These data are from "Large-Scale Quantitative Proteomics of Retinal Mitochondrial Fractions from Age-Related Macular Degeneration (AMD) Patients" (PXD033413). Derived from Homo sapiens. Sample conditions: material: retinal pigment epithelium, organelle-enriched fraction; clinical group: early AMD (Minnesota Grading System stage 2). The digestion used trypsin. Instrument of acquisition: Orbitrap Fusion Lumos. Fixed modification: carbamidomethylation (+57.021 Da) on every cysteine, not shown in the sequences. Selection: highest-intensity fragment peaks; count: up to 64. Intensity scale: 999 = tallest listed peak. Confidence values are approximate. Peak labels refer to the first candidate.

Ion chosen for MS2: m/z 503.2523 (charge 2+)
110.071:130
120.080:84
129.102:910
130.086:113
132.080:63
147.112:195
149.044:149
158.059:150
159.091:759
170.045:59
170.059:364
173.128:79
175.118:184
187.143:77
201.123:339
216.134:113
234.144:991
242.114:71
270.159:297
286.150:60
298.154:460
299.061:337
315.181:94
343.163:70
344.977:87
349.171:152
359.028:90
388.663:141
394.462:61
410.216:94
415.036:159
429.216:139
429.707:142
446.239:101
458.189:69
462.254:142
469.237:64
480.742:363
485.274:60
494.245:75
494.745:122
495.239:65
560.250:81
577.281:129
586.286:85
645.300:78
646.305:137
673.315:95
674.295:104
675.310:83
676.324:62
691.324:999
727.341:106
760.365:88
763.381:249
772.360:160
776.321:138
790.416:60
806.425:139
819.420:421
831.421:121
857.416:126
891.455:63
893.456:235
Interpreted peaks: {"147.112": "y1 +K", "234.144": "y2 +S", "349.171": "y3 +D", "462.254": "y4 +L", "577.281": "y5 +D", "691.324": "y6 +N", "819.420": "y7 +K", "410.216": "y7^2", "315.181": "b2 +WK", "772.360": "b6", "129.102": "y1-H2O", "130.086": "y1-NH3", "216.134": "y2-H2O", "560.250": "y5-NH3", "673.315": "y6-H2O", "674.295": "y6-NH3", "298.154": "b2-NH3", "494.245": "prec-H2O^2", "458.189": "internal NDLD", "159.091": "imm. W"}
Proposed peptide: WKNDLDSK
P(correct): 0.99
Mods: none; Chemical formula: C44H68N12O15; Monoisotopic mass: 1004.4927 Da; Precursor error: -2.6 ppm; Species: Homo sapiens; Order not fixed by the main ion series: none